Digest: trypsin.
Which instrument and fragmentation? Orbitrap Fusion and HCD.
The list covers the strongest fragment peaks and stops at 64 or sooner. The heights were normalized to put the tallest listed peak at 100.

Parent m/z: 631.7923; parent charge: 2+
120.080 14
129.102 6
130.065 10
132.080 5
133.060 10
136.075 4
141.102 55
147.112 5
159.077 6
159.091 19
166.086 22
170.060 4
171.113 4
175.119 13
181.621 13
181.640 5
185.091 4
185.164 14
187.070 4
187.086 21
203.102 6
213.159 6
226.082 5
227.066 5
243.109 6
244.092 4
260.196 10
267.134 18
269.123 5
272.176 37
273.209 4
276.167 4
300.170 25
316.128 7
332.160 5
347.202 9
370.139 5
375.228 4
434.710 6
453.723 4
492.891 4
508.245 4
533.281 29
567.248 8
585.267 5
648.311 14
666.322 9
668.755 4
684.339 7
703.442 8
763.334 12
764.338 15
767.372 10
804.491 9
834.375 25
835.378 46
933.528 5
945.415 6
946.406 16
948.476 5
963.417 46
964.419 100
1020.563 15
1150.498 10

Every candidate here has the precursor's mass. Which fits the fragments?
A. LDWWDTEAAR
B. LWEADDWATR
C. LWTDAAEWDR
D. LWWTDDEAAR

B: LWEADDWATR. Count the b and y ions that match: 2 for A, 9 for B, 3 for C and 4 for D.

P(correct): 0.99
Ion assignments:
963.417: y8
272.176: a2
533.281: y4
300.170: b2
834.375: y7
159.091: imm W
648.311: y5
175.119: y1
763.334: y6
347.202: y3
945.415: y8-H2O
276.167: y2